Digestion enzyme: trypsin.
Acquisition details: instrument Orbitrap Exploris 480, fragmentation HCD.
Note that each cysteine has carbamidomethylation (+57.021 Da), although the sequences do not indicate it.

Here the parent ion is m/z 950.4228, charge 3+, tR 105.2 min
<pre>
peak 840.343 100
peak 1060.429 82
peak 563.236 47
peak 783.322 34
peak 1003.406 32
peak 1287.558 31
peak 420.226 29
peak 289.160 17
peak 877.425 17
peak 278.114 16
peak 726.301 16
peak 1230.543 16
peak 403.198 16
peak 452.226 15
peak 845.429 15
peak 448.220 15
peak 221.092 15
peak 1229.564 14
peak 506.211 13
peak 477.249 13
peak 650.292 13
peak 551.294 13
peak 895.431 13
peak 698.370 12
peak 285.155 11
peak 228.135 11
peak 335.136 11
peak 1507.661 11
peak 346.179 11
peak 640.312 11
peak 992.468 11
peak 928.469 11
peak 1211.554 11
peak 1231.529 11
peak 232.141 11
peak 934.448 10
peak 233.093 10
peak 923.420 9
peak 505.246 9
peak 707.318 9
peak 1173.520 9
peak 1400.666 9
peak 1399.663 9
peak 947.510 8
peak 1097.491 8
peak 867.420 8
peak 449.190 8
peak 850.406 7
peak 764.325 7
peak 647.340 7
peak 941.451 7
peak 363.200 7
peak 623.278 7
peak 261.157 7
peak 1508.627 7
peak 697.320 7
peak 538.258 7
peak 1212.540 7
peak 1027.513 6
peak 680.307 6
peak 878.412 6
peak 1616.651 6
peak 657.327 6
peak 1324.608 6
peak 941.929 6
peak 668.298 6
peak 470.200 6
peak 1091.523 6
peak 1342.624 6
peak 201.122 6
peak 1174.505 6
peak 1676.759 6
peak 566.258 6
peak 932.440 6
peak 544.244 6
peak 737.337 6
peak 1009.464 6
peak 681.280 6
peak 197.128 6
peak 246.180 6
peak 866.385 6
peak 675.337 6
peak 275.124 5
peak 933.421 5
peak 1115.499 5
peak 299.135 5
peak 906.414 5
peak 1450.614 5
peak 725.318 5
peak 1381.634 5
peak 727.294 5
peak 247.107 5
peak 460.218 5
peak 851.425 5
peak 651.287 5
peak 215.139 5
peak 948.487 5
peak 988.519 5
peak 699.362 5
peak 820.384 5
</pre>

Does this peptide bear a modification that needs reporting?
No reportable modification.

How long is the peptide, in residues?
31 residues.

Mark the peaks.
y(2) (232.141); y(4) (449.190); y(5) (506.211); y(6) (563.236); y(7) (726.301); y(8) (783.322); y(9) (840.343); y(10) (1003.406); y(11) (1060.429); y(12) (1173.520); y(13) (1230.543); y(14) (1287.558); y(15) (1450.614); b(2) (221.092); b(3) (278.114); b(4) (335.136); b(5) (448.220); b(6) (505.246); b(7) (668.298); b(8) (725.318); b(10) (895.431); b(14) (1229.564); b(16) (1399.663); b(19) (1676.759); b(7)-H2O (650.292); b(8)-H2O (707.318); b(10)-H2O (877.425); b(11)-H2O (934.448); b(14)-H2O (1211.554); a(5) (420.226); a(6) (477.249); a(7) (640.312); int(GGL) (228.135); int(GGLG) (285.155); b(16) M+1 (1400.666)

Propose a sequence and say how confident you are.
#1 GYGGLGYGGLGYGGLGYGGLGYGGYGGGCGR (highly likely, 90%)

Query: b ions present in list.
b2, b3, b4, b5, b6, b7, b8, b10, b14, b16 and b19.

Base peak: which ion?
m/z 840.343 is assigned as y(9), that is, the last 9 residues (GGYGGGCGR), charge 1+.

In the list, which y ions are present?
y2, y4, y5, y6, y7, y8, y9, y10, y11, y12, y13, y14 and y15.